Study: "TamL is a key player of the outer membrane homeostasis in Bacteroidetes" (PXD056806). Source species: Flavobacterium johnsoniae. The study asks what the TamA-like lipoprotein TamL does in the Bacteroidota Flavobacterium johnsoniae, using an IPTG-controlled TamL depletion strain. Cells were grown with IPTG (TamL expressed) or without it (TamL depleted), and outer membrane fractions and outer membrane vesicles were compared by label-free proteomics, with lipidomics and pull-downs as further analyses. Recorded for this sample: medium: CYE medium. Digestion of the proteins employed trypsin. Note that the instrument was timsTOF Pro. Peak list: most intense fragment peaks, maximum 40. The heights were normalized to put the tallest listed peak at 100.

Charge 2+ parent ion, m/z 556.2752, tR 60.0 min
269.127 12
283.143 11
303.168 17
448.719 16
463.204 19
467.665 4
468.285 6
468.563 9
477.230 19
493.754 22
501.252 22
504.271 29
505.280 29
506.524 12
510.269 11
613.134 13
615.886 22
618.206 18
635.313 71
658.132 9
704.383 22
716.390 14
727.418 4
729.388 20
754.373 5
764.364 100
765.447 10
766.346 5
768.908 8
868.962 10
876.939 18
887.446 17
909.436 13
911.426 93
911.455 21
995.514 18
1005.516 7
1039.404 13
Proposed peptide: SLFEMTVER
Certainty: 99%
Alternatives: none in contention
Mods: none
Elemental formula: C48H78N12O16S
Precursor error: -1.9 ppm
Explained intensity: 41%
Cleavages seen: 4 of 8
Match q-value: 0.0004
Observed mass: 1110.536 Da
Residues whose order the peaks leave open: S1-L2, T6-R9
Annotated peaks:
269.127 12 ?
283.143 11 ?
303.168 17 ?
448.719 16 ?
463.204 19 ?
467.665 4 ?
468.285 6 ?
468.563 9 ?
477.230 19 b4
493.754 22 ?
501.252 22 ?
504.271 29 y4
505.280 29 ?
506.524 12 ?
510.269 11 ?
613.134 13 ?
615.886 22 ?
618.206 18 ?
635.313 71 y5
658.132 9 ?
704.383 22 ?
716.390 14 ?
727.418 4 ?
729.388 20 ?
754.373 5 ?
764.364 100 y6
765.447 10 ?
766.346 5 ?
768.908 8 ?
868.962 10 ?
876.939 18 ?
887.446 17 ?
909.436 13 ?
911.426 93 y7
911.455 21 ?
995.514 18 ?
1005.516 7 ?
1039.404 13 ?